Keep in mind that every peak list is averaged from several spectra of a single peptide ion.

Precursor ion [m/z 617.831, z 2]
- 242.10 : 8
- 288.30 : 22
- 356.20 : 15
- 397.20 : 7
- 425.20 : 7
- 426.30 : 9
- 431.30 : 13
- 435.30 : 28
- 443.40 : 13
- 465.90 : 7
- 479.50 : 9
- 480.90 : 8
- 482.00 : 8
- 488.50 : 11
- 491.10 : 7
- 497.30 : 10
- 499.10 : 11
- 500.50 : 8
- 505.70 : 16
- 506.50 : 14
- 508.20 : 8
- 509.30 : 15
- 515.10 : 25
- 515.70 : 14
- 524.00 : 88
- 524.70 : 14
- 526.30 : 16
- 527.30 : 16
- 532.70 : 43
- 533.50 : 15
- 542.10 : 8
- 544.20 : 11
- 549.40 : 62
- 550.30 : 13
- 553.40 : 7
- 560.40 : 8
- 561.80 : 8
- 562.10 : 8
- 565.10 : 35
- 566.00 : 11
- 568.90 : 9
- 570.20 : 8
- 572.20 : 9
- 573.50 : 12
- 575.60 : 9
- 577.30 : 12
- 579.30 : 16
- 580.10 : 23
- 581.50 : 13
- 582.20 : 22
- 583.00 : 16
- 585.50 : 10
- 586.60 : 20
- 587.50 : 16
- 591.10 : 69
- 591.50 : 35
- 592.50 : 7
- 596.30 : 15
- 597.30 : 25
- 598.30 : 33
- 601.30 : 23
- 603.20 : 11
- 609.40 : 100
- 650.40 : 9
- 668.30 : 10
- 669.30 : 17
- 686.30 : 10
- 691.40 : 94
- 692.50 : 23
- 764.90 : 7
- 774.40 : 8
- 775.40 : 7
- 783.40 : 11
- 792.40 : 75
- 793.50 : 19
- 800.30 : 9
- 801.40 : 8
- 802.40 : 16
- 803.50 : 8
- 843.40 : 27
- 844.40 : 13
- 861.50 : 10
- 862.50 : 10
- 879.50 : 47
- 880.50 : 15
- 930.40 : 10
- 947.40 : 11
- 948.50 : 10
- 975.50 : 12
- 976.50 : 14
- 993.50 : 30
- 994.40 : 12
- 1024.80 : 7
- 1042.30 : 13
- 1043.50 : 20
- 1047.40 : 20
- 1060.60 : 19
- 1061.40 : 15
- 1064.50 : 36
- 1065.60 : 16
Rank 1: AVANSTAANFIR
Certainty: almost certain
Molecular formula: C53H87N17O17 | Theoretical neutral mass: 1233.6466 Da | Bond coverage: 9 of 11 | Protein match: 26S proteasome regulatory subunit 6B homolog (rpt3, O74894) | Organism: Schizosaccharomyces pombe | Residues the ladder does not order: A1-V2
Labelled peaks:
- 242.10: b3+
- 288.30: y2+
- 356.20: b4+
- 397.20: y7++
- 425.20: b5-H2O+
- 426.30: b5-NH3+
- 435.30: y3+
- 497.30: y9++
- 526.30: b6-H2O+
- 527.30: b6-NH3+
- 532.70: y10++
- 544.20: b6+
- 549.40: y4+
- 550.30: y4+ isotope
- 597.30: b7-H2O+
- 598.30: b7-NH3+
- 669.30: b8-NH3+
- 686.30: b8+
- 691.40: y6+
- 692.50: y6+ isotope
- 774.40: y7-H2O+
- 783.40: b9-NH3+
- 792.40: y7+
- 793.50: y7+ isotope
- 861.50: y8-H2O+
- 879.50: y8+
- 880.50: y8+ isotope
- 930.40: b10-NH3+
- 947.40: b10+
- 975.50: y9-H2O+
- 976.50: y9-NH3+
- 993.50: y9+
- 994.40: y9+ isotope
- 1043.50: b11-NH3+
- 1060.60: b11+
- 1061.40: b11+ isotope
- 1064.50: y10+
- 1065.60: y10+ isotope

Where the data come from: Sample from Schizosaccharomyces pombe. Precursors were fragmented using CID. Expect fragment mass errors of up to 0.5 m/z.